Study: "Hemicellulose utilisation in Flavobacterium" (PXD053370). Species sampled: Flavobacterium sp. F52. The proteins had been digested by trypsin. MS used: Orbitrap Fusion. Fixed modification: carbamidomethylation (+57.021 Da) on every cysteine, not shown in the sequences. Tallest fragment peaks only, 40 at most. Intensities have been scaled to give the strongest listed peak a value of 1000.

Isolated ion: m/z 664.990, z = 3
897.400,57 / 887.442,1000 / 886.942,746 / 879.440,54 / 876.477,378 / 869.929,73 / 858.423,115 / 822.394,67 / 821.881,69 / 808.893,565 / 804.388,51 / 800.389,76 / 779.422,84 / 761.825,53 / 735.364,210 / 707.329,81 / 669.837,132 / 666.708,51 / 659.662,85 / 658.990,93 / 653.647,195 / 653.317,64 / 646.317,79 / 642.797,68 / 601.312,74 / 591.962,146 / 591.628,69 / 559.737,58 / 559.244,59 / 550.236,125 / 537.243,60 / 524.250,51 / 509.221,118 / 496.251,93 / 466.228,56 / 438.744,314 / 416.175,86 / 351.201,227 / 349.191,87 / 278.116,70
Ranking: {"GYGVFMHHSTPITVDFGK": 0.99}
Modifications: none
Molecular formula: C92H133N23O25S
Theoretical neutral mass: 1991.9564 Da
Share of listed intensity explained: 76%
Cleavages seen: 10 of 17
Neutral mass: 1991.948 Da
Residues the ladder does not order: G1-Y2, H8-T10, I12-V14, F16-K18
Assignments:
m/z 278.116: b_3+
m/z 351.201: y_3+
m/z 416.175: internal-FMH
m/z 438.744: y_8++
m/z 466.228: y_4+
m/z 496.251: a_5+
m/z 524.250: b_5+
m/z 550.236: b_10-H2O++
m/z 559.244: b_10++
m/z 591.628: y_16+++
m/z 601.312: y_11++
m/z 658.990: prec-H2O+++
m/z 669.837: y_12++
m/z 735.364: y_13++
m/z 779.422: y_7+
m/z 800.389: y_14-NH3++
m/z 808.893: y_14++
m/z 821.881: b_15++
m/z 858.423: y_15++
m/z 876.477: y_8+
m/z 886.942: y_16++
m/z 887.442: y_16++ 13C